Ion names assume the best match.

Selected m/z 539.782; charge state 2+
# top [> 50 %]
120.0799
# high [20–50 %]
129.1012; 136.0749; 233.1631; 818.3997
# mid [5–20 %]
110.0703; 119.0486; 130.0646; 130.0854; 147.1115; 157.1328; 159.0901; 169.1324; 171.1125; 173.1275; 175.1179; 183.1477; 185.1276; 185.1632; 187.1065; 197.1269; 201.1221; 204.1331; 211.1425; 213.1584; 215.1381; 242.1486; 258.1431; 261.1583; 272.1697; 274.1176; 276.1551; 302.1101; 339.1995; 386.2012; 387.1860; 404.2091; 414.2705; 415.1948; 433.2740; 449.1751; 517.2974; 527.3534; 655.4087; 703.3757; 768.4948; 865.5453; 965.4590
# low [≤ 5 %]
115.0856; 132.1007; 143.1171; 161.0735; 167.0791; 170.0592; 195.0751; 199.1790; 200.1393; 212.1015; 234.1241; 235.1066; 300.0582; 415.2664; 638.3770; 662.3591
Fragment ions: 147.1115 [y1]; 276.1551 [y2]; 404.2091 [y3]; 517.2974 [y4]; 703.3757 [y5]; 818.3997 [y6]; 965.4590 [y7]; 261.1583 [b2]; 129.1012 [y1-H2O]; 130.0854 [y1-NH3]; 258.1431 [y2-H2O]; 386.2012 [y3-H2O]; 387.1860 [y3-NH3]; 233.1631 [a2]; 242.1486 [LQ internal]; 274.1176 [DW-CO internal]; 302.1101 [DW internal]; 415.1948 [DWL internal]; 120.0799 [immonium F]; 159.0901 [immonium W]
Call: IFDWLQEK
Est. probability: 0.99
PTMs: none | Molecular formula: C52H75N11O14 | Calculated monoisotopic mass: 1077.5495 Da | Bonds covered: 7 of 7 | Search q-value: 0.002 | Peptide ends: one end was not made by the enzyme

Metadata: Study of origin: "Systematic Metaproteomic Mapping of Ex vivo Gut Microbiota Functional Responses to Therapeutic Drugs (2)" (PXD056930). The study tests how 312 therapeutic compounds affect the metaproteomes of six ex vivo cultured human gut microbiota, looking at functional redundancy and antimicrobial resistance proteins. This deposit holds two label-free runs from the drug-screen plates. Ex vivo fecal microbiota cultured with drugs; proteins trypsin-digested; label-free nanoLC-MS/MS on C18 tip column, 1 h gradient, Orbitrap Exploris 480, DDA top-15 HCD. The sample: organism: human gut metagenome; material: feces (ex vivo cultured gut microbiota). Digest: trypsin. Note that the data were acquired on Orbitrap Exploris 480 with HCD fragmentation.